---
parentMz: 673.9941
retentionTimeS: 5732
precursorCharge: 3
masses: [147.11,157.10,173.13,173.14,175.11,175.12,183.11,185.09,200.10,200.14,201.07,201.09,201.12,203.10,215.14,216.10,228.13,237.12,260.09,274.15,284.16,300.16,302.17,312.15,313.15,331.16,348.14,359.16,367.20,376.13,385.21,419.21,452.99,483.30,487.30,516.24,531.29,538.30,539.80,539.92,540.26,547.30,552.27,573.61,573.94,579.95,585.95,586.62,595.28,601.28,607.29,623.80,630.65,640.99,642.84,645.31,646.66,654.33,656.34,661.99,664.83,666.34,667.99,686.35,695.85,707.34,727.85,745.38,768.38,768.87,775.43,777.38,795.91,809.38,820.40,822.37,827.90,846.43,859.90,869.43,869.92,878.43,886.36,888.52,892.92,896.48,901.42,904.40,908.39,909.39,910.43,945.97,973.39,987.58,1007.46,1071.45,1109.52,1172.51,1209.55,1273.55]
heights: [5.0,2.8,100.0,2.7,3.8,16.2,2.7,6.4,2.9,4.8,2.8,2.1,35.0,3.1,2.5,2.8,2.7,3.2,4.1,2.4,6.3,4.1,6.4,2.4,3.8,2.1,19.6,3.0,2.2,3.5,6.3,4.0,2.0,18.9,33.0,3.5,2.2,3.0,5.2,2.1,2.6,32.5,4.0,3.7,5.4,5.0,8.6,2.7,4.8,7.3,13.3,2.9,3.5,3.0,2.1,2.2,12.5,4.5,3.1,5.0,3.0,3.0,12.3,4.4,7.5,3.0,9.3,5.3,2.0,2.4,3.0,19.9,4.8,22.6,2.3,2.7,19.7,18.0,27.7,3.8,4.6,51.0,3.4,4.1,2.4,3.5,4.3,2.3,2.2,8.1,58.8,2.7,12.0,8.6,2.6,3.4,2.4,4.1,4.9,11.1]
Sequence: SLTTYM(ox)NDRIFDKPM(ox)R
Confidence: high
PTMs: oxidation on M6 and oxidation on M15; Elemental formula: C86H138N24O28S2; Calculated mass: 2018.9554 Da; Precursor error: +2.5 ppm; Matched intensity: 61%; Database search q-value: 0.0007; Measured neutral mass: 2018.960 Da
Ions assigned: [(173.13, "a2"), (175.11, "internal TT-28"), (175.12, "y1"), (183.11, "b2-18"), (185.09, "internal TT-18"), (201.12, "b2"), (203.10, "internal TT"), (215.14, "internal LT"), (274.15, "y4(2+)"), (284.16, "b3-18"), (302.17, "b3"), (385.21, "b4-18"), (419.21, "y3"), (483.30, "y4-64"), (531.29, "y8-17(2+)"), (539.80, "y8(2+)"), (547.30, "y4"), (573.61, "y13(3+)"), (573.94, "y13(3+) iso1"), (607.29, "y14(3+)"), (654.33, "y10(2+)"), (667.99, "precursor-18(3+)"), (695.85, "y11-64(2+)"), (727.85, "y11(2+)"), (777.38, "y12-64(2+)"), (809.38, "y12(2+)"), (827.90, "y13-64(2+)"), (859.90, "y13(2+)"), (878.43, "y14-64(2+)"), (901.42, "y14-18(2+)"), (910.43, "y14(2+)")]

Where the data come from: organism=Drosophila melanogaster. The sample: strain: S2R+; material: cells; genotype: control knockdown (lacZ dsRNA). The protease used was trypsin. MS instrument: Q Exactive Plus | fragmentation: HCD.